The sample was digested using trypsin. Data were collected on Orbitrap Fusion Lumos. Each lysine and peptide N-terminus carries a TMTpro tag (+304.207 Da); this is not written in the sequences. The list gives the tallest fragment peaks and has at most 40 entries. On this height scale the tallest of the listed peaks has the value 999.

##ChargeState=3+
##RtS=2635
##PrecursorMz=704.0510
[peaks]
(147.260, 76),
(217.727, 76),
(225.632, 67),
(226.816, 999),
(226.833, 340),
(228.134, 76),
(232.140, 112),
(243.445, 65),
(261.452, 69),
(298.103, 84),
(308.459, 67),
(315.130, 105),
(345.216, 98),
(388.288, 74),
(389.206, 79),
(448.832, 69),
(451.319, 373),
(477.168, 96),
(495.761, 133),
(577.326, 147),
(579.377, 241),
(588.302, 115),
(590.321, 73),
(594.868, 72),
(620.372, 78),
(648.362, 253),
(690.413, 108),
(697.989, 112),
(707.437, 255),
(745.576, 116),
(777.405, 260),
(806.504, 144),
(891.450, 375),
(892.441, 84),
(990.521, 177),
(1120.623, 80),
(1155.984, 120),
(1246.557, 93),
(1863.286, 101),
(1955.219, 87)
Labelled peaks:
451.32 → y1 +K
579.38 → y2 +Q
707.44 → y3 +Q
806.50 → y4 +V
1120.62 → y7 +QGE
577.33 → b4
648.36 → b5 +A
777.41 → b6 +E
891.45 → b7 +N
990.52 → b8 +V
690.41 → y3-NH3
620.37 → a5
315.13 → internal-AEN
First choice: GASGAENVQGEVQQK
Reliability: secure, 99%
Could also be: n/a
Calculated mass: 2109.1311 Da | Mass error: +0.0 ppm | Share of listed intensity explained: 42% | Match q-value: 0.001 | Observed mass: 2109.131 Da | Specificity: one end was not made by the enzyme